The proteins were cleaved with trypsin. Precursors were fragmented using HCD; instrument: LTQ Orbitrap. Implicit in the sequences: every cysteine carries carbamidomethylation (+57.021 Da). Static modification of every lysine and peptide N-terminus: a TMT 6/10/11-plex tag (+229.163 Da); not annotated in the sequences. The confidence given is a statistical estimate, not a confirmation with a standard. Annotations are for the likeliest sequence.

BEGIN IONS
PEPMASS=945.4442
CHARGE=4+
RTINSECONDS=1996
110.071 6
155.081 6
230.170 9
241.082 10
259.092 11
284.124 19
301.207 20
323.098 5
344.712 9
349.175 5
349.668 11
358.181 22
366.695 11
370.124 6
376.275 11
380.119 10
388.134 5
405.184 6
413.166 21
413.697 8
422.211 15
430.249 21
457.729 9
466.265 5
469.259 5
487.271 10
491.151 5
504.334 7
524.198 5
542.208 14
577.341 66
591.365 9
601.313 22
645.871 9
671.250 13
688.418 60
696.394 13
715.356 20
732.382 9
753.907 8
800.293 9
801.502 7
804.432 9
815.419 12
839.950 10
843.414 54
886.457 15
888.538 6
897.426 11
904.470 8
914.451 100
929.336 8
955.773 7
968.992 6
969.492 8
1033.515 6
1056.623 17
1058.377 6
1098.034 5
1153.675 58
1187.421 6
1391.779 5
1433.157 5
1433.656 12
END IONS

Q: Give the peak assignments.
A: 376.275: y1 +K, 504.334: y2 +Q, 591.365: y3 +S, 688.418: y4 +P, 344.712: y4^2, 801.502: y5 +L, 888.538: y6 +S, 1056.623: y8 +PA, 1153.675: y9 +P, 577.341: y9^2, 645.871: y10^2 +H, 1391.779: y11 +T, 696.394: y11^2, 753.907: y12^2 +N[Deamidated], 804.432: y13^2 +T, 839.950: y14^2 +A, 904.470: y15^2 +E, 968.992: y16^2 +E, 1033.515: y17^2 +E, 1098.034: y18^2 +E, 1433.157: y24^2, 955.773: y24^3, 301.207: b1 +A, 430.249: b2 +E, 487.271: b3 +G, 601.313: b4 +N, 715.356: b5 +N, 843.414: b6 +Q, 914.451: b7 +A, 469.259: b3-H2O, 897.426: b7-NH3, 815.419: a6, 886.457: a7, 155.081: internal PG, 241.082: internal EE-H2O, 259.092: internal EE, 284.124: internal PGE, 370.124: internal EEE-H2O, 388.134: internal EEE, 413.166: internal PGEE, 466.265: internal PPASL, 542.208: internal PGEEE, 671.250: internal PGEEEE, 110.071: immonium H, 230.170: whole tag, 969.492: y16^2 13C, 1433.656: y24^2 13C

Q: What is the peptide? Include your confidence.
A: AEGNNQAPGEEEEEEEEATN[Deamidated]THPPASLPSQK [99%]

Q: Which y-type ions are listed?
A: y1, y2, y3, y4, y5, y6, y8, y9, y10, y11, y12, y13, y14, y15, y16, y17, y18 and y24.

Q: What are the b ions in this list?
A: b1, b2, b3, b4, b5, b6 and b7.

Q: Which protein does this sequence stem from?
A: Chromogranin-A (CHGA, P10645), residues 163 to 193.